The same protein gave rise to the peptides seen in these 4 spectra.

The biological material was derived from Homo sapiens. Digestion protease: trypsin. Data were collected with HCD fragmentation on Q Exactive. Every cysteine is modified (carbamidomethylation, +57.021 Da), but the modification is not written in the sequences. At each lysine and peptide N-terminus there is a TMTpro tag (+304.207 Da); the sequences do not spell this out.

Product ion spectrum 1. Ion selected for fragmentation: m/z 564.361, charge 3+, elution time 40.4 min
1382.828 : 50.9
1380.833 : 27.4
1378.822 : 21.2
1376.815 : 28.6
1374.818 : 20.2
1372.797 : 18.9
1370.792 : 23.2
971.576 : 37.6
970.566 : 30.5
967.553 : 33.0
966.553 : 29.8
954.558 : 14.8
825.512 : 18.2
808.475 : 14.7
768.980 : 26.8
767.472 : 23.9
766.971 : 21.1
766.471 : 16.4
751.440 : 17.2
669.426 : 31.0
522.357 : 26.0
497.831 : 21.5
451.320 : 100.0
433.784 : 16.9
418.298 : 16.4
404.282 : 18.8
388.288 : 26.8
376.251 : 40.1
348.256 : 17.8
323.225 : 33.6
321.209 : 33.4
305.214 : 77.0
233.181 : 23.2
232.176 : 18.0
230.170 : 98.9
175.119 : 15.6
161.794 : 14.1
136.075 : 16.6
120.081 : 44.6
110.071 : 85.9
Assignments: {"451.320": "y1", "522.357": "y2", "669.426": "y3", "825.512": "y5", "954.558": "y6", "433.784": "b2++", "120.081": "F immonium", "305.214": "tag ion"}
Peptide call: KEGVFAK [0.99]

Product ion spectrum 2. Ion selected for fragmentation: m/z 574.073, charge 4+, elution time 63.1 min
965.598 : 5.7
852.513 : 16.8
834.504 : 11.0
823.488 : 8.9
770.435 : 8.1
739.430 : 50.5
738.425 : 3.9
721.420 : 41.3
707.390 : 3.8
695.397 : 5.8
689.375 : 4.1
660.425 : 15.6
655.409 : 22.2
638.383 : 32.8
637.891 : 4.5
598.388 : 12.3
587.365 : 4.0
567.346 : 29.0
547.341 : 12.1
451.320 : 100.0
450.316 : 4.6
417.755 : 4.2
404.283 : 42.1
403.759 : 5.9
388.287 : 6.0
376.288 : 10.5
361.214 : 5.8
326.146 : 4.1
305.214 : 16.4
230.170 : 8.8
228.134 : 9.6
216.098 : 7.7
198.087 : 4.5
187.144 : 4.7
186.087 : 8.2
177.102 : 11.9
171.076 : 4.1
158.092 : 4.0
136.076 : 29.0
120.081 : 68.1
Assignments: {"451.320": "y1", "598.388": "y2", "655.409": "y3", "770.435": "y4", "404.283": "b1", "567.346": "b2", "638.383": "b3", "739.430": "b4", "852.513": "b5", "965.598": "b6", "721.420": "b4-H2O", "834.504": "b5-H2O", "376.288": "a1", "158.092": "int. NA-CO", "186.087": "int. NA", "198.087": "int. TN-H2O", "216.098": "int. TN", "228.134": "int. LN", "120.081": "F immonium", "136.076": "Y immonium", "305.214": "tag ion"}
Peptide call: VYATILNAGTNTDGFK [0.99]

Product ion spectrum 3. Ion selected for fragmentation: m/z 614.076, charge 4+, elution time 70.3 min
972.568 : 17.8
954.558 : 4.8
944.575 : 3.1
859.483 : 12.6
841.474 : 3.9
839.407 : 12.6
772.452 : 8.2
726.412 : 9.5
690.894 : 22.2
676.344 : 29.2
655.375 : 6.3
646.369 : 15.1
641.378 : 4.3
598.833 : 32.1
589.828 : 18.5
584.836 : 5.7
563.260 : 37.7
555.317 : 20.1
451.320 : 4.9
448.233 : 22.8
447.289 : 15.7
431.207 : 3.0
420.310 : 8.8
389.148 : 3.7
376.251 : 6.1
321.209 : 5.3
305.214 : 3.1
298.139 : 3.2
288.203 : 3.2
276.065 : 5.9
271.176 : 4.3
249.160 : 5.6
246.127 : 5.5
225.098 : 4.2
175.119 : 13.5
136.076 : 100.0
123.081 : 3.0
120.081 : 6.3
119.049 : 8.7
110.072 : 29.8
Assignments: {"175.119": "y1", "288.203": "y2", "448.233": "y3", "563.260": "y4", "676.344": "y5", "839.407": "y6", "376.251": "b1", "447.289": "b2", "772.452": "b5", "859.483": "b6", "972.568": "b7", "555.317": "b8++", "598.833": "b9++", "655.375": "b10++", "690.894": "b11++", "726.412": "b12++", "271.176": "y2-NH3", "431.207": "y3-NH3", "841.474": "b6-H2O", "954.558": "b7-H2O", "589.828": "b9-H2O++", "646.369": "b10-H2O++", "944.575": "a7", "225.098": "int. HS", "276.065": "int. DC", "389.148": "int. IDC", "110.072": "H immonium", "136.076": "Y immonium", "305.214": "tag ion"}
Peptide call: AAPLDSIHSLAAYYIDCIR [0.99]

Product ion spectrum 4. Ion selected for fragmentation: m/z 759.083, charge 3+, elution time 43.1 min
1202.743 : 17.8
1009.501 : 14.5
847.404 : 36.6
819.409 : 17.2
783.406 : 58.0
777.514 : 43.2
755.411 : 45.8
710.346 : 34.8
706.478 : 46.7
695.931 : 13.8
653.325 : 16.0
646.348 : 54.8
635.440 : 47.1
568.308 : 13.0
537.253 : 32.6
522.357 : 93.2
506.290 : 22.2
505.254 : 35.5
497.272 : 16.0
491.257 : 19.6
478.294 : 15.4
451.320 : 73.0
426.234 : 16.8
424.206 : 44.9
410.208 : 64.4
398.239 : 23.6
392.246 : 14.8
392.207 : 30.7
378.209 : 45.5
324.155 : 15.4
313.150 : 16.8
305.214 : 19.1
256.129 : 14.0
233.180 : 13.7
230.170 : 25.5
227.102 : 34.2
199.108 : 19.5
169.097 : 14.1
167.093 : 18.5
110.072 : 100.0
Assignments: {"451.320": "y1", "522.357": "y2", "635.440": "y3", "706.478": "y4", "777.514": "y5", "1202.743": "y10", "392.246": "b1", "506.290": "b2", "653.325": "b3", "710.346": "b4", "847.404": "b5", "424.206": "b5++", "537.253": "b7++", "646.348": "b4-CH4SO", "783.406": "b5-CH4SO", "1009.501": "b7-CH4SO", "478.294": "a2", "819.409": "a5", "169.097": "int. PA", "199.108": "int. PE-CO", "227.102": "int. PE", "256.129": "int. PAS", "313.150": "int. PASG", "324.155": "int. PEP", "426.234": "int. PASGL", "497.272": "int. PASGLA", "110.072": "H immonium", "305.214": "tag ion"}
Peptide call: SNM[+15.9949]GHPEPASGLAALAK [0.99]

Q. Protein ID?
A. Fatty acid synthase (FASN, P49327).